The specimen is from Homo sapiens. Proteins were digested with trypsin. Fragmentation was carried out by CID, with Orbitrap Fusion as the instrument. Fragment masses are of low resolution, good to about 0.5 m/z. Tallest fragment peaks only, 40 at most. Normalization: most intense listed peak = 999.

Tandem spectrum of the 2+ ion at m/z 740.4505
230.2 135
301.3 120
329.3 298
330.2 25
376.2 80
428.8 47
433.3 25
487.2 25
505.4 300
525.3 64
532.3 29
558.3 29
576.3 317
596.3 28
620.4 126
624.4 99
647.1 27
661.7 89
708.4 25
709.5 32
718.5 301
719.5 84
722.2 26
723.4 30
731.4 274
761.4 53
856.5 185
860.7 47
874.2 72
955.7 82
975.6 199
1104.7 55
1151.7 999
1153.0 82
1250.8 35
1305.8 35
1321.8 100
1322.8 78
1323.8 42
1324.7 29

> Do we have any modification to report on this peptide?
Yes. What should be reported: a TMT 6/10/11-plex tag on the N-terminus and a TMT 6/10/11-plex tag on K9.

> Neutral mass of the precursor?
That works out to 1478.886 Da: (m/z − 1.00728) × 2.

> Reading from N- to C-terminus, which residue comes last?
Lysine [K].

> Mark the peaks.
{"301.3": "a1+", "329.3": "b1+", "376.2": "y1+", "428.8": "y5++", "505.4": "y2+", "525.3": "b3+", "576.3": "y8++", "620.4": "y3+", "624.4": "b4+", "731.4": "prec-H2O++", "761.4": "b5+", "856.5": "y5+", "860.7": "b6+", "955.7": "y6+", "975.6": "b7+", "1104.7": "b8+", "1151.7": "y8+"}

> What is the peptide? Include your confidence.
(+229.16)-VPVVHVDEK(+229.16), very high

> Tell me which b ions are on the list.
b1, b3, b4, b5, b6, b7 and b8.

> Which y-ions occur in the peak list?
y1, y2, y3, y5, y6 and y8.

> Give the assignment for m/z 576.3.
m/z 576.3 is labelled y8++, which refers to the last 8 residues (PVVHVDEK), charge 2+.